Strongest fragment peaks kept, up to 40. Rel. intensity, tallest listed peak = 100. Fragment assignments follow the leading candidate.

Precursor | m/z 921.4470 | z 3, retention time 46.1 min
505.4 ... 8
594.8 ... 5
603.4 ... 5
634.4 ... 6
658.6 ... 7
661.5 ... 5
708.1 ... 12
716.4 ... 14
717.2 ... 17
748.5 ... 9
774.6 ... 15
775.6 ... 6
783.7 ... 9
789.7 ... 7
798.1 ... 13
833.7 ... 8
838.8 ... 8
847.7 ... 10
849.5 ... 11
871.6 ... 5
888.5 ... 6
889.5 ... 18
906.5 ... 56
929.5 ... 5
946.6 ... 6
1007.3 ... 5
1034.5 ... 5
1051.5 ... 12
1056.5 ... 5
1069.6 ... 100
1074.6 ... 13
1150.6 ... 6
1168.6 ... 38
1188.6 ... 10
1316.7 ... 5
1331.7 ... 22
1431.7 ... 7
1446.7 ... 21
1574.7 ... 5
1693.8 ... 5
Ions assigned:
  505.4 y5
  634.4 y6
  748.5 y7
  849.5 y8
  906.5 y9
  1069.6 y10
  1168.6 y11
  1331.7 y12
  1446.7 y13
  1574.7 y14
  661.5 b6
  774.6 b7
  889.5 b8
  946.6 b9
  1074.6 b10
  1188.6 b11
  594.8 b11(2+)
  1316.7 b12
  1431.7 b13
  716.4 b13(2+)
  798.1 b14(2+)
  1693.8 b15
  847.7 b15(2+)
  888.5 y9-H2O
  1150.6 y11-H2O
  871.6 b8-H2O
  1051.5 y19(2+) or y10-H2O
  775.6 b7 M+1
Peptide call: KAGKEFIDGQNQDYVYGTNESLGTK (confidence 99%)
Modified residues: none
Chemical formula: C120H184N32O43
Calculated mass: 2761.3195 Da
Error: -0.1 ppm
Share of listed intensity explained: 83%
Cleavages seen: 15 of 24
From protein: Reticulon (RTN3, A0ABM5F440)
Species: Pogona vitticeps
Measured neutral mass: 2761.319 Da
Residues the ladder does not order: K1-F6, S21-K25

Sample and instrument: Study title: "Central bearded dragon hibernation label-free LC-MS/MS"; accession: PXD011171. The biological material was derived from Pogona vitticeps. The sample was digested using trypsin. Acquired on Orbitrap Fusion Lumos. Expect fragment mass errors of up to 0.5 m/z.